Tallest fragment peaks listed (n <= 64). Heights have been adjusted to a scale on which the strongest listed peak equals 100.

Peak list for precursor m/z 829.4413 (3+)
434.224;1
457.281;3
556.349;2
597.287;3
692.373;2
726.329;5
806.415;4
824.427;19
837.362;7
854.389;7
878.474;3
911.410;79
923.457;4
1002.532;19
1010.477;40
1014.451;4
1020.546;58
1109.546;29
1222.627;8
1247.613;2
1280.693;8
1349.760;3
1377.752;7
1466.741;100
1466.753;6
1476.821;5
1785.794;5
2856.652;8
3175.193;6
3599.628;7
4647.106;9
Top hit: TVTAHSINPVPFIVVGQEYESAK (probable)
Elemental formula: C113H176N28O35
Monoisotopic mass: 2485.2853 Da
Mass error: +6.7 ppm
Cleavages seen: 9 of 22
Source protein: 2,3-bisphosphoglycerate-independent phosphoglycerate mutase (gpmI, Q181T7)
Organism: Clostridioides difficile
Observed mass: 2485.302 Da
Residues whose order the peaks leave open: T1-N8, P9-V10, P11-F12, E18-Y19, E20-K23
What each peak is:
  434.224 y4
  457.281 internal VPFI
  556.349 internal PFIVV
  692.373 b7-18
  726.329 y6
  806.415 b8-18
  824.427 b8
  837.362 y7-17
  854.389 y7
  911.410 y8
  1002.532 b10-18
  1010.477 y9
  1020.546 b10
  1109.546 y10
  1222.627 y11
  1349.760 a13
  1377.752 b13
  1466.753 y13
  1476.821 b14

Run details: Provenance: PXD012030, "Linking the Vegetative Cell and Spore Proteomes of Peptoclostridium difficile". Species sampled: Clostridioides difficile 630. The sample: strain: 630; method: 15N metabolic labelling; ZIC-HILIC fractionation; nanoLC FT-ICR MS/MS. Digested with trypsin.